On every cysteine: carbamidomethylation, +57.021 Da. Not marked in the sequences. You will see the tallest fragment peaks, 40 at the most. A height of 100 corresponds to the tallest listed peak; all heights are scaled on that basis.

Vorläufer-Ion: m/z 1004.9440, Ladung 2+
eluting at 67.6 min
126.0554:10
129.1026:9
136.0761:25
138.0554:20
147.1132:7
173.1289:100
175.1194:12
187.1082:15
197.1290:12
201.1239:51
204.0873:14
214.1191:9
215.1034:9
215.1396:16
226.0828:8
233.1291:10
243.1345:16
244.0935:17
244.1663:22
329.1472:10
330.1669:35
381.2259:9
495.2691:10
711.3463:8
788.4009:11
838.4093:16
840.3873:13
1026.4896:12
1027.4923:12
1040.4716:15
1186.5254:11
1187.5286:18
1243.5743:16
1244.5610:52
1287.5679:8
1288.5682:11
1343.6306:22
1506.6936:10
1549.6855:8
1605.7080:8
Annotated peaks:
175.1194 y1 +R
838.4093 y7
1040.4716 y9 +SN[Deamidated]
1187.5286 y10 +F
1244.5610 y11 +G
1343.6306 y12 +V
1506.6936 y13 +Y
136.0761 imm Y
Candidates:
* MAGNEYVGFSN[Deamidated]ATFQSER | 0.85
Mods: deamidation on N11
Chemical formula: C86H125N23O31S
Calculated mass: 2007.8633 Da
Backbone bonds with an ion: 7 of 17
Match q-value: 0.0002

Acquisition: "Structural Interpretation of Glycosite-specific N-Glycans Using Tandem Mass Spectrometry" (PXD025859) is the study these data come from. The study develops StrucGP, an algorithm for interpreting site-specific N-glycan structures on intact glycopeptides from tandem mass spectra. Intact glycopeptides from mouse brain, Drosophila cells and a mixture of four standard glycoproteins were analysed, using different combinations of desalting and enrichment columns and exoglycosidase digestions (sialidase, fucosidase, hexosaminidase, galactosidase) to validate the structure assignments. The sample: organism: Mus musculus; material: brain; treatment: sialidase. Proteolysis: trypsin. MS2 spectra: HCD, acquired on Orbitrap Fusion Lumos.